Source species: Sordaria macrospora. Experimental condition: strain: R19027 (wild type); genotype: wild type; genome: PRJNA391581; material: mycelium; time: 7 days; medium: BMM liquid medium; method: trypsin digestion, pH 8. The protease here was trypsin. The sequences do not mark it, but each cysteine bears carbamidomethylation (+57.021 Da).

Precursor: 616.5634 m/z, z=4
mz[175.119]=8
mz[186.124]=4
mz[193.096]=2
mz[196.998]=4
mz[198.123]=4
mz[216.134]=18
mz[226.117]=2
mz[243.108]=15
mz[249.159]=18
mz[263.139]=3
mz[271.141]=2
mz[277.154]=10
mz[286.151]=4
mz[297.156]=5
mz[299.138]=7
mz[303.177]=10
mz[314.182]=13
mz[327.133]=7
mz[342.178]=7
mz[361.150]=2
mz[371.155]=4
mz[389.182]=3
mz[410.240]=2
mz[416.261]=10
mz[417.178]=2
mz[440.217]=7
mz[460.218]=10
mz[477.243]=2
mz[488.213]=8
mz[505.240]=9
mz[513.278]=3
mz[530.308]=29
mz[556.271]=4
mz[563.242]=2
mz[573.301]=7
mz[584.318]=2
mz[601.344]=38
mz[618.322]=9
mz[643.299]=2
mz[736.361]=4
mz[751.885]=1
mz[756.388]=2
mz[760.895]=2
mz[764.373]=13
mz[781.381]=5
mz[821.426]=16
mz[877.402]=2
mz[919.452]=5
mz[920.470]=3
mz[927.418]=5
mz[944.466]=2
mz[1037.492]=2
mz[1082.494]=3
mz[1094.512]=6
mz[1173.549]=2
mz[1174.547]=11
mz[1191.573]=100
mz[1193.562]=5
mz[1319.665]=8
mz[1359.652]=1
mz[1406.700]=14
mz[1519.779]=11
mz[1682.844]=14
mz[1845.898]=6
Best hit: AGNVYLYYLSKPGSEGYANIQR, probability 0.99
Mods: none; Formula: C112H167N29O34; Calculated mass: 2462.2230 Da; Mass error: +0.6 ppm; Bonds covered: 17 of 21; From protein: Fucose-specific lectin (SMACR_08704, A0A8S8ZP26); Protein's organism: Sordaria macrospora; Order not shown by the fragments: A1-N3, S14-E15, G16-Y17
What each peak is:
mz[175.119]=8 (y(1))
mz[186.124]=4 (n/a)
mz[193.096]=2 (n/a)
mz[196.998]=4 (n/a)
mz[198.123]=4 (internal-SK-H2O)
mz[216.134]=18 (internal-SK)
mz[226.117]=2 (n/a)
mz[243.108]=15 (b(3))
mz[249.159]=18 (internal-YL-CO)
mz[263.139]=3 (internal-VY)
mz[271.141]=2 (internal-GNV)
mz[277.154]=10 (internal-YL)
mz[286.151]=4 (y(2)-NH3)
mz[297.156]=5 (n/a)
mz[299.138]=7 (internal-YY-CO)
mz[303.177]=10 (y(2))
mz[314.182]=13 (a(4))
mz[327.133]=7 (internal-YY)
mz[342.178]=7 (b(4))
mz[361.150]=2 (n/a)
mz[371.155]=4 (internal-PGSE)
mz[389.182]=3 (n/a)
mz[410.240]=2 (n/a)
mz[416.261]=10 (y(3))
mz[417.178]=2 (n/a)
mz[440.217]=7 (internal-YLY)
mz[460.218]=10 (n/a)
mz[477.243]=2 (a(5))
mz[488.213]=8 (b(5)-NH3)
mz[505.240]=9 (b(5))
mz[513.278]=3 (y(4)-NH3)
mz[530.308]=29 (y(4))
mz[556.271]=4 (n/a)
mz[563.242]=2 (n/a)
mz[573.301]=7 (n/a)
mz[584.318]=2 (y(5)-NH3)
mz[601.344]=38 (y(5))
mz[618.322]=9 (b(6))
mz[643.299]=2 (n/a)
mz[736.361]=4 (n/a)
mz[751.885]=1 (y(14)-NH3²⁺)
mz[756.388]=2 (n/a)
mz[760.895]=2 (n/a)
mz[764.373]=13 (n/a)
mz[781.381]=5 (b(7))
mz[821.426]=16 (y(7))
mz[877.402]=2 (n/a)
mz[919.452]=5 (n/a)
mz[920.470]=3 (n/a)
mz[927.418]=5 (b(8)-NH3)
mz[944.466]=2 (n/a)
mz[1037.492]=2 (y(9))
mz[1082.494]=3 (n/a)
mz[1094.512]=6 (y(10))
mz[1173.549]=2 (y(11)-H2O)
mz[1174.547]=11 (y(11)-NH3)
mz[1191.573]=100 (y(11))
mz[1193.562]=5 (n/a)
mz[1319.665]=8 (y(12))
mz[1359.652]=1 (n/a)
mz[1406.700]=14 (y(13))
mz[1519.779]=11 (y(14))
mz[1682.844]=14 (y(15))
mz[1845.898]=6 (y(16))